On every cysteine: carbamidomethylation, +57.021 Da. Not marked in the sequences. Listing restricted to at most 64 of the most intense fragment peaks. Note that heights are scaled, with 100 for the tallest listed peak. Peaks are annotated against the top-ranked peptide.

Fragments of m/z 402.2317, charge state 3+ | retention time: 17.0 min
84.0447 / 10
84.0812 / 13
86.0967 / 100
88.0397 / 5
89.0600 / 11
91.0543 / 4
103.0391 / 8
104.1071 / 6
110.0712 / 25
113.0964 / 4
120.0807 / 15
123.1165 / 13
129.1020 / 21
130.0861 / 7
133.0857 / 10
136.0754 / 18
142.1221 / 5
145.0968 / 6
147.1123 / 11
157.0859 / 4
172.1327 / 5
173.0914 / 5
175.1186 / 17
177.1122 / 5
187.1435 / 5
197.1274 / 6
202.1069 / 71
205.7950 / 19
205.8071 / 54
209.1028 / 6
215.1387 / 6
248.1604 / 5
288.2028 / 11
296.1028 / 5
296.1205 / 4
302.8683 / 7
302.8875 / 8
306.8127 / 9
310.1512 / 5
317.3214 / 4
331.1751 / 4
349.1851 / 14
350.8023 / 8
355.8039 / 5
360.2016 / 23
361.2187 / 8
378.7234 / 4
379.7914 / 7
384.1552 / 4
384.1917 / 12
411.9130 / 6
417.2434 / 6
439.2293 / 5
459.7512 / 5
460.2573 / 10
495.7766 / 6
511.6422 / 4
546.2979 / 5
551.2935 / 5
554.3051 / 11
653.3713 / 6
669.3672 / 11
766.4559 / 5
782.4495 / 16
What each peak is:
175.1186 y1 +R
288.2028 y2 +L
417.2434 y3 +E
554.3051 y4 +H
653.3713 y5 +V
766.4559 y6 +L
460.2573 y7^2 +H[Oxidation]
495.7766 y8^2 +A
546.2979 y9^2 +T
215.1387 b2 +IT
439.2293 b4 +AH[Oxidation]
197.1274 b2-18
187.1435 a2
84.0447 Imm-E-18
86.0967 Imm-L/I
110.0712 Imm-H
Top candidate: ITAH[Oxidation]LVHELR, probable
Formula: C53H89N17O15
Matched intensity: 31%
Bonds covered: 9 of 9
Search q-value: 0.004
From protein: 3-ketoacyl-CoA thiolase, mitochondrial (Acaa2, Q8BWT1)
Location: 361-370
Species: Mus musculus

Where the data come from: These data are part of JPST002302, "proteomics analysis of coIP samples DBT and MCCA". The specimen is from Mus musculus. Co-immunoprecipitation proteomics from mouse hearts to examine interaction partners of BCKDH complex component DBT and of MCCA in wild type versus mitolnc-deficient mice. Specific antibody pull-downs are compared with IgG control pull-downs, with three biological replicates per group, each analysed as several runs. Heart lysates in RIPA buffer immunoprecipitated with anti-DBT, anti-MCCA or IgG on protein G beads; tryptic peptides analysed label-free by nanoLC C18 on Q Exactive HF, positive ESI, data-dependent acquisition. Conditions of this sample: treatment: IgG control pull-down. Protease: trypsin. Ion dissociation was performed by HCD.